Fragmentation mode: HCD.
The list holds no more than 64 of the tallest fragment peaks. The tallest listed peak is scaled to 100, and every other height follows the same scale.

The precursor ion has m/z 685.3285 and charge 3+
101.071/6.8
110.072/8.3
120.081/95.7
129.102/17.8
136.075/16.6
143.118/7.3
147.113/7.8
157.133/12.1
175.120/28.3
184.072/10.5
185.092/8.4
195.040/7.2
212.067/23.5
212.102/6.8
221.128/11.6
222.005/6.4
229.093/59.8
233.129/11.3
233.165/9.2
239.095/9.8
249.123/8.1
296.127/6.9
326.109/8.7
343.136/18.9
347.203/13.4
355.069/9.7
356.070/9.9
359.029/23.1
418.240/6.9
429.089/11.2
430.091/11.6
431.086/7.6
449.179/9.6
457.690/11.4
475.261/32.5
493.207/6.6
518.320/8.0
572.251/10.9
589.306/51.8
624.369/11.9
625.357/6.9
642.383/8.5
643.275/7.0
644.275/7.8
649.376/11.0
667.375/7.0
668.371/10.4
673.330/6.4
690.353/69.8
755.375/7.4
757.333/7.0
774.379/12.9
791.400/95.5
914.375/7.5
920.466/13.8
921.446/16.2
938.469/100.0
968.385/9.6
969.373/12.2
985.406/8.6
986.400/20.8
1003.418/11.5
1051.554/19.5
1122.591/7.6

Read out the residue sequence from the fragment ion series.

The 3+ precursor at m/z 685.3285 corresponds to a neutral mass of 2052.964 Da.

For the y series, read from the C-terminus and start from water plus a proton (19.018):
y1 175.120: +156.102 = R
y3 347.203: +172.083 = a gap, perhaps A + T
y4 418.240: +71.037 = A
y5 475.261: +57.021 = G
y6 589.306: +114.045 = N
y7 690.353: +101.047 = T
y8 791.400: +101.047 = T
y9 938.469: +147.069 = F
y10 1051.554: +113.085 = L/I
y11 1122.591: +71.037 = A
Last y ion to whole peptide (MH+): 931.38 = residues not identified by this step

b-ion series, N-terminus onward, starting at 1.007 (a proton):
b2 229.093: +228.086 = a gap, perhaps M + P, or N + N
b3 343.136: +114.043 = N
b? 1003.418: +660.282 = residues not identified by this step

Joining the ladders at b 343.136 and y 1122.591: 589.25 = residues not identified by this step

So far the sequence reads (228.086 Da)N(589.25 Da)ALFTTNGA(172.083 Da)R, with masses in place of the unread parts. Mass does not tell L from I, so L stands for either.

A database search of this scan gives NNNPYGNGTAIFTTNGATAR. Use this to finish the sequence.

228.086: NN, 228.086 by calculation
589.25: PYGNGT, 589.250 by calculation
172.083: TA, 172.085 by calculation
The peptide's calculated mass is 2052.961 Da.

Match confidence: 99%
What each peak is: y1 175.120, y3 347.203, y4 418.240, y5 475.261, y6 589.306, y7 690.353, y8 791.400, y9 938.469, y10 1051.554, y11 1122.591, b2 229.093, b3 343.136, b10 1003.418, y7-NH3 673.330, y8-NH3 774.379, y9-H2O 920.466, y9-NH3 921.446, b2-NH3 212.067, b3-NH3 326.109, b9-H2O 914.375, b10-H2O 985.406, b10-NH3 986.400, internal NP 212.102, internal FT-CO 221.128, internal FT 249.123, imm. F 120.081, imm. Y 136.075